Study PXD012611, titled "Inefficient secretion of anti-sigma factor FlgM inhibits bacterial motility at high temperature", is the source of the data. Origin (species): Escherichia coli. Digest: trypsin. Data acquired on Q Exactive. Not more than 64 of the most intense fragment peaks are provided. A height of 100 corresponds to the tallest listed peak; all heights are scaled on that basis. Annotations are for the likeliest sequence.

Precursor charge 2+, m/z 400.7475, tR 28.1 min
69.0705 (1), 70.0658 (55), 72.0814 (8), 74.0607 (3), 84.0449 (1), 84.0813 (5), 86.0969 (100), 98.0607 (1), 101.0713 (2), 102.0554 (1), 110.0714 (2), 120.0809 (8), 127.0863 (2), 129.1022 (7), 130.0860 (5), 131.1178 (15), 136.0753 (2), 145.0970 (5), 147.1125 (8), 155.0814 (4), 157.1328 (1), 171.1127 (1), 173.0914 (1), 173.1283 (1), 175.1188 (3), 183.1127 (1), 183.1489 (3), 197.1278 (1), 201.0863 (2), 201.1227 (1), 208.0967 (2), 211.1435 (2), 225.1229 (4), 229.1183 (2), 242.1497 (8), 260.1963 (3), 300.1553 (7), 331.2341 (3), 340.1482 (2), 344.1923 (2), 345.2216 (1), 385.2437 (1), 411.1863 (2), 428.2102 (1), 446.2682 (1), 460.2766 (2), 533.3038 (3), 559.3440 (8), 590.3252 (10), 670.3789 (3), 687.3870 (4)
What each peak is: {"y1 +K": 147.1125, "y2 +I": 260.1963, "y3 +A": 331.2341, "y4 +E": 460.2766, "y5 +V": 559.3440, "b2 +LQ": 242.1497, "y1-H2O": 129.1022, "y1-NH3": 130.0860, "y6-NH3": 670.3789, "b2-NH3": 225.1229, "int. EA-CO": 173.0914, "int. EA": 201.0863, "int. VE-CO": 201.1227, "int. VE": 229.1183, "int. VEA": 300.1553, "int. QVEA": 428.2102, "immonium V": 72.0814, "immonium E-H2O": 84.0449, "immonium K-NH3": 84.0813, "immonium L/I": 86.0969, "immonium Q": 101.0713, "immonium E": 102.0554}
Suggested sequence: LQVEAIK
Confidence in the match: 98%
Formula: C36H65N9O11
Matched intensity: 57%
Cleavages seen: 5 of 6
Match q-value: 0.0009
Taxon: Escherichia coli
Neutral mass: 799.480 Da
Order taken from the database: L1-Q2